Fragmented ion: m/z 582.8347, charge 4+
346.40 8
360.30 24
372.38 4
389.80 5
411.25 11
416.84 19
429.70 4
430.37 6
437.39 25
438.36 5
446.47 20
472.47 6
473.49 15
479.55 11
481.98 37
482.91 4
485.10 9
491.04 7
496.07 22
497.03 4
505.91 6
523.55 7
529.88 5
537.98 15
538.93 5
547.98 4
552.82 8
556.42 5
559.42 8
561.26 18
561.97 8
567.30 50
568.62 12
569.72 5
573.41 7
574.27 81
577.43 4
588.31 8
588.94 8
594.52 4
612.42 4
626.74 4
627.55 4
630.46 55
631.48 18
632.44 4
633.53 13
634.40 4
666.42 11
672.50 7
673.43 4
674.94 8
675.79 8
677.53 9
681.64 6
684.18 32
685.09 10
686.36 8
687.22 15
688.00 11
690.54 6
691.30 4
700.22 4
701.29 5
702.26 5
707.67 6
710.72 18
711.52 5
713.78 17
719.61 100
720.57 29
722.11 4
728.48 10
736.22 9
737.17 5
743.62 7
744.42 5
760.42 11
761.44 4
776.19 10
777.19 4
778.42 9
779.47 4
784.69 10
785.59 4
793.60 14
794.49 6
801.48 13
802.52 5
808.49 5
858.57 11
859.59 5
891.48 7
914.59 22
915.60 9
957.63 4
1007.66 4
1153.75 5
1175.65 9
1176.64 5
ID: TAIGSFGGSLANVPVVDLGTIVIK
How sure: confident, 99%
Mods: none
Theoretical neutral mass: 2327.3100 Da
Intensity explained: 35%
Backbone bonds with an ion: 10 of 23
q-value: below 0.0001
Protein: Acetyl-CoA acetyltransferase (B2M23_01195, A0AAC9QRC8)
Position in protein: 13-36
Protein's organism: Eubacterium limosum
Order not shown by the fragments: T1-S9, N12-V13, P14-V15, I21-K24
Peak labels: y14(2+) (719.61) | y6 (630.46) | b11(2+) (481.98) | y13(2+) (684.18) | y6 isotope (631.48) | b17(2+) (793.60) | y8 (858.57) | b9-18 (760.42) | y9(2+) (479.55) | y15(2+) (776.19) | b9 (778.42) | b13 (1175.65) | b16(2+) (736.22) | b15-18(2+) (677.53) | b15(2+) (686.36) | b13(2+) (588.31) | y7 (743.62) | y5 (573.41) | b10 (891.48) | y4 (472.47) | y8 isotope (859.59) | b13 isotope (1176.64) | y11 (1153.75) | b9-18 isotope (761.44) | b9 isotope (779.47) | y9 (957.63) | y6-18 (612.42)

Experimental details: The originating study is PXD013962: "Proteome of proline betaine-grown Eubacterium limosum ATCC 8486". Sample organism: Eubacterium limosum. The study asks which enzymes let the human gut acetogen Eubacterium limosum demethylate proline betaine to N-methyl proline. Cells grown on defined medium with proline betaine were profiled by proteomics, and the proteomes were compared with lactate-grown cells to find the proline betaine:tetrahydrofolate methyltransferase system. Sample details: strain: ATCC 8486; material: cells; medium: defined medium with 50 mM proline betaine; treatment: growth substrate proline betaine. Digestion enzyme: trypsin. What were the spectra measured on? Orbitrap Fusion. Fragment tolerance: 0.5 m/z.